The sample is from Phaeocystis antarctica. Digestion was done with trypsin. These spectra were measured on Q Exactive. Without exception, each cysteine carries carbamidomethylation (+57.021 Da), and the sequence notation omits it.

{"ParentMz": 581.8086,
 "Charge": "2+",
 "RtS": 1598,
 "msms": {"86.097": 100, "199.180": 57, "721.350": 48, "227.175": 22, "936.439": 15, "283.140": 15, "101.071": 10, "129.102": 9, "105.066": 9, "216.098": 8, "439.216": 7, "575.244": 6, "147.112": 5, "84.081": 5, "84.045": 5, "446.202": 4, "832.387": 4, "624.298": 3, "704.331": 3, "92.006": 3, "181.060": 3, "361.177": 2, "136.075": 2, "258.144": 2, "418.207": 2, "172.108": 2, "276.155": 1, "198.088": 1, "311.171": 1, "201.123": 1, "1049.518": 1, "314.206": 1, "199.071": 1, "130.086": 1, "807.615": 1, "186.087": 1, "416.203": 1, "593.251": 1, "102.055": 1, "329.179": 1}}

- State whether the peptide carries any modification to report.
  Negative.

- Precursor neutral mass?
  1161.603 Da = 2 × (m/z − 1.00728).

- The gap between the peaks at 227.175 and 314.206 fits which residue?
  The spacing comes out at 87.031. That corresponds to serine (S), residue mass 87.032.

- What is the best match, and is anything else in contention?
  1. ILSQPGQYEK, secure, 99%

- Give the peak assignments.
  - 84.045: immonium E-H2O
- 84.081: immonium K-NH3
- 86.097: immonium L/I
- 101.071: immonium Q
- 102.055: immonium E
- 129.102: y1-H2O+
- 130.086: y1-NH3+
- 136.075: immonium Y
- 147.112: y1+
- 186.087: internal GQ
- 198.088: internal SQ-H2O
- 199.180: a2+
- 201.123: internal LS
- 216.098: internal SQ
- 227.175: b2+
- 258.144: y2-H2O+
- 276.155: y2+
- 283.140: internal QPG
- 311.171: internal LSQ-H2O
- 314.206: b3+
- 329.179: internal LSQ
- 361.177: y6++
- 416.203: y7-H2O++
- 439.216: y3+
- 446.202: internal PGQY
- 575.244: internal PGQYE
- 624.298: y5+
- 721.350: y6+
- 832.387: y7-NH3+
- 936.439: y8+
- 1049.518: y9+

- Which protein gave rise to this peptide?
  glutamate-1-semialdehyde 2,1-aminomutase (PANT1444_LOCUS16460, A0A7S0F5C6), residues 361 to 370.